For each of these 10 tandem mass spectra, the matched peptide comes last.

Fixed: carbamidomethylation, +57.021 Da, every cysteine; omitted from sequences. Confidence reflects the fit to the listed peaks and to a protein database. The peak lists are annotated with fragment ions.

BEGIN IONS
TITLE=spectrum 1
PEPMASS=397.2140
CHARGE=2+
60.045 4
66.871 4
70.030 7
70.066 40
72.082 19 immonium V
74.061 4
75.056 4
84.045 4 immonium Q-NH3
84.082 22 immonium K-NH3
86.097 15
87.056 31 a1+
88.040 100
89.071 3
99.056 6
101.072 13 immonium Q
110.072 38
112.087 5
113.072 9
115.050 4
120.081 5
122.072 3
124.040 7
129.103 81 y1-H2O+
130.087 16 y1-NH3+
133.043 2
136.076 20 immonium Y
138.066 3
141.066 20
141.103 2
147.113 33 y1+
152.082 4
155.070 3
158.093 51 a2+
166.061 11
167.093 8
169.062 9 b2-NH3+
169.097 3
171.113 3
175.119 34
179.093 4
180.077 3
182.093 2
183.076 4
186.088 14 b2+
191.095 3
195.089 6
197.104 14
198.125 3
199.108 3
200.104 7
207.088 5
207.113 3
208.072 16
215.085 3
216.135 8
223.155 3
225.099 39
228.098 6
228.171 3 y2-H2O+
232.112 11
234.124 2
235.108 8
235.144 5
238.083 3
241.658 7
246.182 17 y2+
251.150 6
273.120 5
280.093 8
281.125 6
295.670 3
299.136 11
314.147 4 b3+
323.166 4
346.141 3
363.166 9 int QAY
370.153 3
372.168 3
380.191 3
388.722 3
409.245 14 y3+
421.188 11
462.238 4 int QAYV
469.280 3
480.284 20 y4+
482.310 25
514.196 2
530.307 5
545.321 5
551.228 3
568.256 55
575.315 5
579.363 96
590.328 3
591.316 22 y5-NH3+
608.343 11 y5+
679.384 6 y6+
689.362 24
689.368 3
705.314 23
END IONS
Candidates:
1) NAQAYVK: firm
Formula: C35H56N10O11 | Calculated mass: 792.4130 Da | Error: +0.6 ppm | From protein: Adenylosuccinate synthetase (purA2, A0ABY3Z3R6) | Residues whose order the peaks leave open: none

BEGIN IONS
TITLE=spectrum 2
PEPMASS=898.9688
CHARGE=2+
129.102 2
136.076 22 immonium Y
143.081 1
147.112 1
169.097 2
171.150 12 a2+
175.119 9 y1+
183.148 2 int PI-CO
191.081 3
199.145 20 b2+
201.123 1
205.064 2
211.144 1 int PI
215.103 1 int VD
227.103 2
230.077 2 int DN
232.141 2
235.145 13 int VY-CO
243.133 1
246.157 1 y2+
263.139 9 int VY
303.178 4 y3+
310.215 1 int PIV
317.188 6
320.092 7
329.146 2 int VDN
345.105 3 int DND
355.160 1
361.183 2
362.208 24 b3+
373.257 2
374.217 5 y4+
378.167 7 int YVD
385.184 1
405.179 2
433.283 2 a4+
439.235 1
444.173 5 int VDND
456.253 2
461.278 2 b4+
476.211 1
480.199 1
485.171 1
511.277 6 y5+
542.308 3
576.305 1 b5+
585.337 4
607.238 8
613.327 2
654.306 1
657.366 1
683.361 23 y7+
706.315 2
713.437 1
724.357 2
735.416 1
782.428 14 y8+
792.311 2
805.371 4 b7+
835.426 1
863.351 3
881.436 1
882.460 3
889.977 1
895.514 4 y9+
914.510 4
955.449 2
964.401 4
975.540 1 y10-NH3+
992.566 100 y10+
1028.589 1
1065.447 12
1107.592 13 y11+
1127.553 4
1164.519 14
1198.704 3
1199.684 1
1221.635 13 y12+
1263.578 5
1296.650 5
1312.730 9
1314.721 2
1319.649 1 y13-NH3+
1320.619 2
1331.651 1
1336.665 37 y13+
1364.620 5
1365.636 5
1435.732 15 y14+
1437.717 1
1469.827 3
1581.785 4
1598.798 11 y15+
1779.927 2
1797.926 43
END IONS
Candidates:
1) VVYVDNDPIVATHAGAR: firm
Formula: C79H125N23O25 | Calculated mass: 1795.9217 Da | Error: +0.8 ppm | From protein: S-adenosyl methyltransferase (SRIMR7_05735, A0ABY3YVG7) | Residues whose order the peaks leave open: A11-T12

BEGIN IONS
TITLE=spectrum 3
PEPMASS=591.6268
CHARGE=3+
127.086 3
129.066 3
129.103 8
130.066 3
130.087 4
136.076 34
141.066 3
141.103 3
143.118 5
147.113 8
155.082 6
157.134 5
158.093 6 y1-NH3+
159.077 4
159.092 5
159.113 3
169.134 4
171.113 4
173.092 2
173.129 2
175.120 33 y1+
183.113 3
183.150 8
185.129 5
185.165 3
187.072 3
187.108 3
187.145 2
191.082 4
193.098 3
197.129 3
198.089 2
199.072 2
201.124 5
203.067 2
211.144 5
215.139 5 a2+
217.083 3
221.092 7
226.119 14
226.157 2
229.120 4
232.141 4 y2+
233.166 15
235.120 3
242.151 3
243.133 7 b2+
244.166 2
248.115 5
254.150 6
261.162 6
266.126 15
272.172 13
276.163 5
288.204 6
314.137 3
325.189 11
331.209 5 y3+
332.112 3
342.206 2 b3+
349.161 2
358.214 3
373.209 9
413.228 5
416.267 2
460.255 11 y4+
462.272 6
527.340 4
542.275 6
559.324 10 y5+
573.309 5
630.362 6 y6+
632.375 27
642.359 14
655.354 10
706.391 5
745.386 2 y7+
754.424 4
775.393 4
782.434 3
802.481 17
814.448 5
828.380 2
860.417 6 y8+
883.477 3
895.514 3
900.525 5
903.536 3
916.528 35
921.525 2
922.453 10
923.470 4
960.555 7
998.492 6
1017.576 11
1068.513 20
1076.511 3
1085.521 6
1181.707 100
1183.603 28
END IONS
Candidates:
1) IEVVNAASEDDAVEVGR: good
Formula: C73H121N21O30 | Calculated mass: 1771.8588 Da | Error: -0.1 ppm | From protein: Arginine biosynthesis bifunctional protein ArgJ (argJ, A0ABY3ZCK8) | Residues whose order the peaks leave open: I1-E2, V4-E9

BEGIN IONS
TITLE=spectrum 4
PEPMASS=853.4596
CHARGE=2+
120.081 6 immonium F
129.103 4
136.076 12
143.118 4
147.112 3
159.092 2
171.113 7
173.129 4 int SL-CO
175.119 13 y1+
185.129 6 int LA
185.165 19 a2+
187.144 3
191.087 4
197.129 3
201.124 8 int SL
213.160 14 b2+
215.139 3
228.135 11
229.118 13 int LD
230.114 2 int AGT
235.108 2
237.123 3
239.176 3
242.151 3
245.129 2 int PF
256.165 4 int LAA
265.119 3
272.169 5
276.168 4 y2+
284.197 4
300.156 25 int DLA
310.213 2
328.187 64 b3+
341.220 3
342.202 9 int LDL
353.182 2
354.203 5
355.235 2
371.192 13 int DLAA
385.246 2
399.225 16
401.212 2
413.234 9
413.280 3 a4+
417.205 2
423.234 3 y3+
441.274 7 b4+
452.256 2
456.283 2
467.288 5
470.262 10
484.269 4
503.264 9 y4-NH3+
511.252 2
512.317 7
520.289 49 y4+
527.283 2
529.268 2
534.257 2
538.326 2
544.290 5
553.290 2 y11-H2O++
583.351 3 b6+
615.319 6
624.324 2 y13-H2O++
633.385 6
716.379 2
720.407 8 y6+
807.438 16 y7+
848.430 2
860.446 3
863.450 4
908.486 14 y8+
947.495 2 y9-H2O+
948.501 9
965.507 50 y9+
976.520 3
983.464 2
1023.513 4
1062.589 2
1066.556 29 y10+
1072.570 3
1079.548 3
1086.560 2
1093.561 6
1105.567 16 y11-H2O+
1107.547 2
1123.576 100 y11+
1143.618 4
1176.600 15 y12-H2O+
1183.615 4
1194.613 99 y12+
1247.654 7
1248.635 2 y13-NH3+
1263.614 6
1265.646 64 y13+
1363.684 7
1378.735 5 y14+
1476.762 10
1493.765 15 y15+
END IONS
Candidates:
1) VLDLAAGTGTSSLPFTR: firm
Formula: C75H124N20O25 | Calculated mass: 1704.9046 Da | Error: -0.0 ppm | From protein: Demethylmenaquinone methyltransferase (ubiE3, A0ABY3Z3B0) | Residues whose order the peaks leave open: V1-L2, S12-L13

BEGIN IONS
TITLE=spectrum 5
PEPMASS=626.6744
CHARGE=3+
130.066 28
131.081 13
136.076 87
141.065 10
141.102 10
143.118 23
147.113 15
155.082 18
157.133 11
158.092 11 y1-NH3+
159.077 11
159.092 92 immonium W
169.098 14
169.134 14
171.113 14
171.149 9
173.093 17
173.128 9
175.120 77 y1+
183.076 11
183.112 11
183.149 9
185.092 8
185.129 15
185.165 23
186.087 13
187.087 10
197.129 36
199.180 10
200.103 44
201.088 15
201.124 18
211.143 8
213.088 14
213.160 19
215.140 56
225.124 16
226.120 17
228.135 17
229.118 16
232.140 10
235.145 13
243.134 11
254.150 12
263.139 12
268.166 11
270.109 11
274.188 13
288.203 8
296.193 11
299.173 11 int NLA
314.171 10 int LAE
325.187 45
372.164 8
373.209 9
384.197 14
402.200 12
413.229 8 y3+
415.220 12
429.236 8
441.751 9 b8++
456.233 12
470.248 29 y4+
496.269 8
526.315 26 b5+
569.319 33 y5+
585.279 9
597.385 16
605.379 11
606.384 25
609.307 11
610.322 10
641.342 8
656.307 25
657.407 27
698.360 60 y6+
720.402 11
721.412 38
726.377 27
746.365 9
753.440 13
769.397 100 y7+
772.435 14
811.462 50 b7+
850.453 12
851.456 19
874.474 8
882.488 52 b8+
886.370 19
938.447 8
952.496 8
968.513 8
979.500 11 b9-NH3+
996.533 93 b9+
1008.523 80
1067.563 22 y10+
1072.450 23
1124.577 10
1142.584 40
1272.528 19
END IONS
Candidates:
1) RNLAAVWANLAEVGHTR: firm
Formula: C82H132N28O23 | Calculated mass: 1877.0020 Da | Error: -0.3 ppm | From protein: ATP-binding protein (SRIMR7_37945, A0ABY3ZCD8) | Residues whose order the peaks leave open: R1-A5, V6-W7, H15-T16

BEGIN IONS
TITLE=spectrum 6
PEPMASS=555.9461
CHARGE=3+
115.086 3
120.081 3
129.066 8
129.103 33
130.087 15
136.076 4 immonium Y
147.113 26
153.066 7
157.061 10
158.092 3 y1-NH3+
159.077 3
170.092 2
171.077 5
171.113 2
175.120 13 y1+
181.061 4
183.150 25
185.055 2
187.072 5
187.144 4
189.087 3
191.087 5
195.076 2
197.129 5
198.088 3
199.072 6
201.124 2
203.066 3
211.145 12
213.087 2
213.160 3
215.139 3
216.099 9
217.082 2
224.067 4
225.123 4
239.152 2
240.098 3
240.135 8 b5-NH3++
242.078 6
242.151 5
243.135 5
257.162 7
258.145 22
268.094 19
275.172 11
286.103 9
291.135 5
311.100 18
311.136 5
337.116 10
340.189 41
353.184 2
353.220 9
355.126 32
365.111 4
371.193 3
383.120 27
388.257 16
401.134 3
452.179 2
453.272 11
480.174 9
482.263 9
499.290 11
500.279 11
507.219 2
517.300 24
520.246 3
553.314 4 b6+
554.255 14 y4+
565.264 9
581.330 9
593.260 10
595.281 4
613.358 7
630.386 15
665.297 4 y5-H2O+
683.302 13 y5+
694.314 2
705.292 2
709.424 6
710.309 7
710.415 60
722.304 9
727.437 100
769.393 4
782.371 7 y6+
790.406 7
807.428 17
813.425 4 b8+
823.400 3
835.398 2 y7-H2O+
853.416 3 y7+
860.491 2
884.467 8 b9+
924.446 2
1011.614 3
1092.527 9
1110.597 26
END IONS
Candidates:
1) KPVGNGPYAVESYER: good
Formula: C74H112N20O24 | Calculated mass: 1664.8158 Da | Error: +0.4 ppm | From protein: Oligopeptide-binding protein OppA (oppA2, A0ABY3YZP0) | Residues whose order the peaks leave open: K1-G6, P7-Y8, S12-E14

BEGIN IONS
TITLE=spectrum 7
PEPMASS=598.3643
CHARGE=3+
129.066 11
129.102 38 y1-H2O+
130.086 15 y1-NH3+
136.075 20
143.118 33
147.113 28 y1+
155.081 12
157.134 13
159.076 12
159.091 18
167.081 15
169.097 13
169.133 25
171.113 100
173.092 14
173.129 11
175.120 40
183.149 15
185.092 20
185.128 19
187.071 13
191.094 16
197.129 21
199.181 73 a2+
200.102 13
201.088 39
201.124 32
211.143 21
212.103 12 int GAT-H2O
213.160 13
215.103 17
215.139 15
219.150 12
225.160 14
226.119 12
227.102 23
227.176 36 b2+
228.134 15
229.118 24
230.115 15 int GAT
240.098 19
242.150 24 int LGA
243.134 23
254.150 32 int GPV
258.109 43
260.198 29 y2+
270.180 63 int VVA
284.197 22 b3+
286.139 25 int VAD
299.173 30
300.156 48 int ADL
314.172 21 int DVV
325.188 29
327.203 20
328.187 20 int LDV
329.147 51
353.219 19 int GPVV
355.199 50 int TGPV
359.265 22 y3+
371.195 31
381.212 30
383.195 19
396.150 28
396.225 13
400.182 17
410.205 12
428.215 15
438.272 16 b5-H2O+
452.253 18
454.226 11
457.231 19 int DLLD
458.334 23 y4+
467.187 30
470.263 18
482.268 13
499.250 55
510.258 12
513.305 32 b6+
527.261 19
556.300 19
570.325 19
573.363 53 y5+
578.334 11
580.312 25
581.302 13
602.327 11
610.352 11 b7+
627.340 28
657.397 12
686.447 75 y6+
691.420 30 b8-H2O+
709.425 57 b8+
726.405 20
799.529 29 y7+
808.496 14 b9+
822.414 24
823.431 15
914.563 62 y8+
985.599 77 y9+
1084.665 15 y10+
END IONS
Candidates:
1) LLGATGPVVADLLDVVIK: firm
Formula: C83H145N19O24 | Calculated mass: 1792.0710 Da | Error: +0.0 ppm | From protein: Alanine--tRNA ligase (alaS2, A0ABY3ZA84) | Residues whose order the peaks leave open: A4-G6

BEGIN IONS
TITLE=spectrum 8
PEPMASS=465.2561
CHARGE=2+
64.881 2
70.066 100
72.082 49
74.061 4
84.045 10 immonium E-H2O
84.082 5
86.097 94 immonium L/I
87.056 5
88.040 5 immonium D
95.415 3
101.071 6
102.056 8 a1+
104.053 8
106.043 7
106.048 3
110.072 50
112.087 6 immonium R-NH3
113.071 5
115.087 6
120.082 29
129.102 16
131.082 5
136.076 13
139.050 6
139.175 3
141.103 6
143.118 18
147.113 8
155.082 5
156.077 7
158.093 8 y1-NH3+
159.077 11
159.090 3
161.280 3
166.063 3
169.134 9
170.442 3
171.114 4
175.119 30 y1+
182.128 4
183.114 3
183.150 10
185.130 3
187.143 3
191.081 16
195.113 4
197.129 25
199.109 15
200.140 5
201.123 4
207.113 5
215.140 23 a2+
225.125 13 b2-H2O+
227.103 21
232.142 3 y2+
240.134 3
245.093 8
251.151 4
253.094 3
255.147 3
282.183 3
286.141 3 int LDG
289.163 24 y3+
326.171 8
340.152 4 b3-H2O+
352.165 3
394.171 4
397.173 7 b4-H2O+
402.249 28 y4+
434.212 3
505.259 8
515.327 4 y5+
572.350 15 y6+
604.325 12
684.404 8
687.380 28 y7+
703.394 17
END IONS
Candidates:
1) ELDGLLGGR: firm
Formula: C39H68N12O14 | Calculated mass: 928.4978 Da | Error: -0.2 ppm | From protein: Acetyltransferase (GNAT) family protein (SRIMR7_01950, A0ABY3YSF8) | Residues whose order the peaks leave open: E1-L2

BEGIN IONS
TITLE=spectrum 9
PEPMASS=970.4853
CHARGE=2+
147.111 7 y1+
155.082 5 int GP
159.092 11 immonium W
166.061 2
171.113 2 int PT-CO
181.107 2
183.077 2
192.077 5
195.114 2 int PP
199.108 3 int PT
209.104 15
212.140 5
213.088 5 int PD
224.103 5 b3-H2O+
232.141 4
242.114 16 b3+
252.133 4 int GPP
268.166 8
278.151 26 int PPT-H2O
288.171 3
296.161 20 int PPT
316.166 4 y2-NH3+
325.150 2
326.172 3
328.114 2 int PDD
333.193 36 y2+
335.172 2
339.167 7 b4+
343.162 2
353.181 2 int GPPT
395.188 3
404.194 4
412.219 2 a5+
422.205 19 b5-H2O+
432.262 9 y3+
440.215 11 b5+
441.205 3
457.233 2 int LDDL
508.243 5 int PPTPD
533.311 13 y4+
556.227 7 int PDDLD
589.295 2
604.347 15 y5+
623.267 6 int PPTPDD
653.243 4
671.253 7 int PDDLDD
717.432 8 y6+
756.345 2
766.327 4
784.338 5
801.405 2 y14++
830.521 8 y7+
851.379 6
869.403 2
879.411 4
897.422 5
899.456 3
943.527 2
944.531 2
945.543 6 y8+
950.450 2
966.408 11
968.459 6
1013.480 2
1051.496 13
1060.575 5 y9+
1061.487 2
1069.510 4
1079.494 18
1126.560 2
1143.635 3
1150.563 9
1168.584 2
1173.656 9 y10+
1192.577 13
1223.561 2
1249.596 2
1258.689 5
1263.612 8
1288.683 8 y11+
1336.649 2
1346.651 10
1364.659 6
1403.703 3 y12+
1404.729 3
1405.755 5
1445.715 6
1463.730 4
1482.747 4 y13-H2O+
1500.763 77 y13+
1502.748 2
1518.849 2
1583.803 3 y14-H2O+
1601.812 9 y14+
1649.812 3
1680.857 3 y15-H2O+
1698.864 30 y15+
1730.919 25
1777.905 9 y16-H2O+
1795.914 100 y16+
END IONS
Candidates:
1) SGPPTPDDLDDLLATVWK: firm
Formula: C87H134N20O30 | Calculated mass: 1938.9575 Da | Error: -0.7 ppm | From protein: Major membrane protein I (mmpI2, A0ABY3YUV1) | Residues whose order the peaks leave open: S1-G2

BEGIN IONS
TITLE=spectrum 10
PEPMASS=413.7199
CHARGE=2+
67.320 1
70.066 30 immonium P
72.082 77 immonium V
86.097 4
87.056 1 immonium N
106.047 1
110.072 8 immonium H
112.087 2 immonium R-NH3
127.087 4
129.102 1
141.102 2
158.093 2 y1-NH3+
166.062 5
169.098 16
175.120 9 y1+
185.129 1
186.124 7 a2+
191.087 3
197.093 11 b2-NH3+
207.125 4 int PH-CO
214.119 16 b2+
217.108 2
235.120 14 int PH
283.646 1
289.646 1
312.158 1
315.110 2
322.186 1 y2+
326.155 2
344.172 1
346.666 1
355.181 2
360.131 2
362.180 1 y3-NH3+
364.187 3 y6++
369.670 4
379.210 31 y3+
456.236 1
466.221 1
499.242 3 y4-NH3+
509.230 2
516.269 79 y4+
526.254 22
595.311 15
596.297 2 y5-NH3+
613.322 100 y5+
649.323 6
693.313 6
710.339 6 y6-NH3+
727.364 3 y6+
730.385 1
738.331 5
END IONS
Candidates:
1) VNPHGFR: firm
Formula: C37H55N13O9 | Calculated mass: 825.4246 Da | Error: +0.8 ppm | From protein: Small ribosomal subunit protein uS3 (rpsC, A0ABY3Z3K2) | Residues whose order the peaks leave open: none

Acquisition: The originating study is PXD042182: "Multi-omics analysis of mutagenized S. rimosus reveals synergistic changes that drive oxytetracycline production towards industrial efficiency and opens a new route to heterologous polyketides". This sample is of Streptomyces rimosus subsp. rimosus origin. The digest was prepared with trypsin. MS/MS acquired on Q Exactive HF. Multiply charged fragments may be listed at their singly charged m/z, since the data were charge-deconvoluted.